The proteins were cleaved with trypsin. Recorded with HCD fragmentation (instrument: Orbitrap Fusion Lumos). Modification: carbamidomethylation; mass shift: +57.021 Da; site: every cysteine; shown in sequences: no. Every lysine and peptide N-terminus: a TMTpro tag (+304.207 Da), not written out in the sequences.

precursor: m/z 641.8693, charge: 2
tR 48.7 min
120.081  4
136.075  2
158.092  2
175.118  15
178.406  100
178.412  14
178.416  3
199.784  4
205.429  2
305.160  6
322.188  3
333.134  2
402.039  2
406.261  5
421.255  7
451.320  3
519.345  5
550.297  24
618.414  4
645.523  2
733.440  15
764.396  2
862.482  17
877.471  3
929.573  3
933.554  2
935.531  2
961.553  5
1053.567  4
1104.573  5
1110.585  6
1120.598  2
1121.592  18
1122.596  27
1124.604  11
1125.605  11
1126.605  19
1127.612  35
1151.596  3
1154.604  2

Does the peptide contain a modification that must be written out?
No, there is none to report.

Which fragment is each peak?
| m/z | ion |
|---|---|
| 175.118 | y1 |
| 322.188 | y2 |
| 421.255 | y3 |
| 550.297 | y4 |
| 764.396 | y6 |
| 877.471 | y7 |
| 406.261 | b1 |
| 519.345 | b2 |
| 618.414 | b3 |
| 733.440 | b4 |
| 862.482 | b5 |
| 961.553 | b6 |
| 158.092 | y1-NH3 |
| 305.160 | y2-NH3 |
| 933.554 | a6 |
| 120.081 | immonium F |

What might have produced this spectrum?
TLVDEVFR
Confidence: high

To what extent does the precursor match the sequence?
Since the calculated m/z is 641.8699, the error works out to -1.0 ppm.

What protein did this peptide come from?
Replication protein A 32 kDa subunit (RPA2, P15927), residues 58 to 65.